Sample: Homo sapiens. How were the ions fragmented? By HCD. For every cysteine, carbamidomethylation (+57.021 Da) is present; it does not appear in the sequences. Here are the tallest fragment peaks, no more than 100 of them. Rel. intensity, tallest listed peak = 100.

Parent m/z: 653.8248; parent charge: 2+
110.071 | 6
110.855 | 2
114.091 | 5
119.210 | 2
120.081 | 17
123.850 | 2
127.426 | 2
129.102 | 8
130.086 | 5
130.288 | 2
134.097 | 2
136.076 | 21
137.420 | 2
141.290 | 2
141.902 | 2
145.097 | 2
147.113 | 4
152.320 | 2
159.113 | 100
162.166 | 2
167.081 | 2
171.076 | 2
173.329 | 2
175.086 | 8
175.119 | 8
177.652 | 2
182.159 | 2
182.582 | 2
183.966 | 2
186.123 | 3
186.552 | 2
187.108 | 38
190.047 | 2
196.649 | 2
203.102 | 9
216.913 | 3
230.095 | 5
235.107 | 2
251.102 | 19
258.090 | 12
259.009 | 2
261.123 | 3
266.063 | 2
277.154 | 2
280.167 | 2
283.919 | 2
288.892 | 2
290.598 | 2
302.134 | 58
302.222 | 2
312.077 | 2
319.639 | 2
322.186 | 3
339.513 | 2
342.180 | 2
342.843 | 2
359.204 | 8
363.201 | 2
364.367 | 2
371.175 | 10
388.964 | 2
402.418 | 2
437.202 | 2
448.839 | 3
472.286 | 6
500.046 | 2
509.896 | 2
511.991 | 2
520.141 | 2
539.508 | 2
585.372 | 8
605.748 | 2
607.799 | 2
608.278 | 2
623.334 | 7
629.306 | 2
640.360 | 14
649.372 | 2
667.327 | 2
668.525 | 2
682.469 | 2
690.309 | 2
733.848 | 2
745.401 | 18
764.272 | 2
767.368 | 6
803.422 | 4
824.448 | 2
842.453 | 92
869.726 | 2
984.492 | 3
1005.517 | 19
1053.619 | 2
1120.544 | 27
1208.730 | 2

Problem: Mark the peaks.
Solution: 203.102 -> y2, 359.204 -> y3, 472.286 -> y4, 585.372 -> y5, 745.401 -> y6, 842.453 -> y7, 1005.517 -> y8, 1120.544 -> y9, 187.108 -> b2, 302.134 -> b3, 342.180 -> y3-NH3, 824.448 -> y7-H2O, 159.113 -> a2, 230.095 -> int. PC-CO, 258.090 -> int. PC, 261.123 -> int. YP, 371.175 -> int. PCL, 640.360 -> int. PCLLR, 136.076 -> immonium Y

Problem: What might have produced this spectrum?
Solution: SVDYPCLLRPS, confident, 99%

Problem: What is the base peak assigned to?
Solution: The peak at m/z 159.113 is the ion a2, which here means the first 2 residues (SV), charge 1+, minus CO.